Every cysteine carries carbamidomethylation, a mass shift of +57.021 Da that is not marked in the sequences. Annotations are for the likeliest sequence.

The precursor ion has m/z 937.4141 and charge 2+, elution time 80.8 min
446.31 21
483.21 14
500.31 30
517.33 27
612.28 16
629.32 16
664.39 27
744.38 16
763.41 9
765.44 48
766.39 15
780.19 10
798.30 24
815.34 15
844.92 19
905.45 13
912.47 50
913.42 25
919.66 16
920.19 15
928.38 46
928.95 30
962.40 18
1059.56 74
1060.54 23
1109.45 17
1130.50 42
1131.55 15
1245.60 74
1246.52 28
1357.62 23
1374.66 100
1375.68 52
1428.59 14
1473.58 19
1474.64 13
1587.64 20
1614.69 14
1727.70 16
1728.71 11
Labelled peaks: 446.31 -> y4, 517.33 -> y5 +A, 664.39 -> y6 +M[+15.9949], 765.44 -> y7 +T, 912.47 -> y8 +M[+15.9949], 1059.56 -> y9 +F, 1130.50 -> y10 +A, 1245.60 -> y11 +D, 1374.66 -> y12 +E, 1473.58 -> y13 +V, 1587.64 -> y14 +N, 844.92 -> y15^2 +T, 500.31 -> b5, 629.32 -> b6 +E, 744.38 -> b7 +D, 815.34 -> b8 +A, 962.40 -> b9 +F, 1109.45 -> b10 +M[+15.9949], 1357.62 -> b12 +TM[+15.9949], 1428.59 -> b13 +A, 1614.69 -> b15 +GE, 1727.70 -> b16 +I, 483.21 -> b5-NH3, 612.28 -> b6-NH3, 798.30 -> b8-NH3, 928.38 -> prec-H2O^2, 766.39 -> y7+i, 913.42 -> y8+i, 1060.54 -> y9+i, 1131.55 -> y10+i, 1246.52 -> y11+i, 1375.68 -> y12+i, 1474.64 -> y13+i, 1728.71 -> b16+i
Rank 1: NATNVEDAFM[+15.9949]TM[+15.9949]AGEIK (confident, 99%)
Molecular formula: C77H124N20O30S2; Matched intensity: 91%; Bonds covered: 14 of 16; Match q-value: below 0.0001; Order not shown by the fragments: N1-A2, G14-E15

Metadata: This one is from Prymnesium parvum. Conditions of this sample: strain: 12B1; material: lyophilized cell pellet; extract: tryptic peptides (urea/SDS lysate). The sample was digested using trypsin. The spectra come from Orbitrap Fusion, and fragmentation was by CID. Fragment masses are of low resolution, good to about 0.5 m/z.